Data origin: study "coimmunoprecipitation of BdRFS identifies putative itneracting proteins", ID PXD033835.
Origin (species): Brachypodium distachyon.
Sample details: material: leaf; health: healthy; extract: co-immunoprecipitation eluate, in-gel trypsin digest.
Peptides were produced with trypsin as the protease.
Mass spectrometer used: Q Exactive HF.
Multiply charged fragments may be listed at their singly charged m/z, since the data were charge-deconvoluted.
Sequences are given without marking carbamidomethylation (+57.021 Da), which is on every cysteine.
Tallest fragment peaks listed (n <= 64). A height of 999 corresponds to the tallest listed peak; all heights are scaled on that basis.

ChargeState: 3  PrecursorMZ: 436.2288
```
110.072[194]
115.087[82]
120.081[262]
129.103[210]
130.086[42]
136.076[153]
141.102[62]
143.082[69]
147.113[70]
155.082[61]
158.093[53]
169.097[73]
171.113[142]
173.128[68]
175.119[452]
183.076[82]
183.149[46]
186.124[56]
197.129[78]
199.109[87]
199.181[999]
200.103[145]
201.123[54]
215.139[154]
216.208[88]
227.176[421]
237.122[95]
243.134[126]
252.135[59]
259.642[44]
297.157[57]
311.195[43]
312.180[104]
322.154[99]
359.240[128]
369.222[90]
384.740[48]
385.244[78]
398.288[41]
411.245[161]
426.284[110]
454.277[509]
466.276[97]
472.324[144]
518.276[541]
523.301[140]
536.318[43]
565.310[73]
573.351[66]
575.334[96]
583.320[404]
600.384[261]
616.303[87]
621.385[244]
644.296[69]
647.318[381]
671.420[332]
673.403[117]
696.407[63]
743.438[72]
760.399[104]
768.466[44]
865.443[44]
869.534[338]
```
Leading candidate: AQLEEDPIVHR
Confidence: 99%
PTMs: none | Calculated mass: 1305.6677 Da | Precursor error: -2.4 ppm | Share of listed intensity explained: 16% | Bonds covered: 6 of 10
Fragment matches:
```
110.072[194] imm. H
115.087[82] n/a
120.081[262] n/a
129.103[210] n/a
130.086[42] n/a
136.076[153] n/a
141.102[62] n/a
143.082[69] n/a
147.113[70] n/a
155.082[61] n/a
158.093[53] y1-NH3+
169.097[73] n/a
171.113[142] n/a
173.128[68] n/a
175.119[452] y1+
183.076[82] b2-NH3+
183.149[46] n/a
186.124[56] n/a
197.129[78] n/a
199.109[87] n/a
199.181[999] n/a
200.103[145] b2+
201.123[54] n/a
215.139[154] n/a
216.208[88] n/a
227.176[421] n/a
237.122[95] n/a
243.134[126] n/a
252.135[59] n/a
259.642[44] n/a
297.157[57] n/a
311.195[43] y5++
312.180[104] y2+
322.154[99] n/a
359.240[128] n/a
369.222[90] n/a
384.740[48] n/a
385.244[78] n/a
398.288[41] n/a
411.245[161] y3+
426.284[110] n/a
454.277[509] n/a
466.276[97] n/a
472.324[144] n/a
518.276[541] n/a
523.301[140] n/a
536.318[43] n/a
565.310[73] n/a
573.351[66] n/a
575.334[96] n/a
583.320[404] n/a
600.384[261] n/a
616.303[87] n/a
621.385[244] y5+
644.296[69] n/a
647.318[381] n/a
671.420[332] n/a
673.403[117] n/a
696.407[63] n/a
743.438[72] n/a
760.399[104] n/a
768.466[44] n/a
865.443[44] y7+
869.534[338] n/a
```